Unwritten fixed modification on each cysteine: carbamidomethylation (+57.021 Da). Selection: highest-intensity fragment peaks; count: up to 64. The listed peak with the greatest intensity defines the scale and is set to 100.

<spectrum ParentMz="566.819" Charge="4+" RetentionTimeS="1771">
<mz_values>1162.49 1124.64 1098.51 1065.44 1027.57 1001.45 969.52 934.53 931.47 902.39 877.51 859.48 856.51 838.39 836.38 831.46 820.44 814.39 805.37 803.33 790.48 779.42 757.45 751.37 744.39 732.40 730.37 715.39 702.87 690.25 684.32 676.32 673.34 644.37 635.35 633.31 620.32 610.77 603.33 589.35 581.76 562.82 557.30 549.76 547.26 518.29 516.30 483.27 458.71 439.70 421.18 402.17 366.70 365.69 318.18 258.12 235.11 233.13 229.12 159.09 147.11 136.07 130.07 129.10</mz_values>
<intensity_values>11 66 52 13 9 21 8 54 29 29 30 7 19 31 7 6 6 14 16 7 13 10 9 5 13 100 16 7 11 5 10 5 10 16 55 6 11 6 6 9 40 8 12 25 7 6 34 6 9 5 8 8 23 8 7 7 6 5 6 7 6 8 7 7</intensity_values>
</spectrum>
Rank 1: LDVAGGEELKKPPVVPPLYSR
Reliability: 90%
Close rivals: none found
Modifications: none | Molecular formula: C104H170N26O30 | Theoretical neutral mass: 2263.2576 Da | Cleavages seen: 5 of 20 | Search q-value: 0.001 | From protein: 50S ribosomal protein L22, chloroplastic (PPAR00522_LOCUS13669, A0A7S0V2L0) | Position in protein: 84-104 | Precursor neutral mass: 2263.247 Da
Peaks accounted for:
m/z 136.07: Y immonium
m/z 229.12: b2
m/z 318.18: y5^2+
m/z 366.70: y6^2+
m/z 562.82: y10^2+
m/z 635.35: y5
m/z 732.40: y6
m/z 831.46: y7
m/z 1124.64: y10

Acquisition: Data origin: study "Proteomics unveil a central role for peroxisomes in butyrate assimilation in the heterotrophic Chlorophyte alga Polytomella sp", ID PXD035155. The sample was sourced from Polytomella sp. SAG 198.80. Conditions of this sample: strain: SAG 198.80; material: cells; medium: HAP medium with acetate (1 gC/L); time: exponential growth phase. Digest: trypsin. What were the spectra measured on? Q Exactive HF.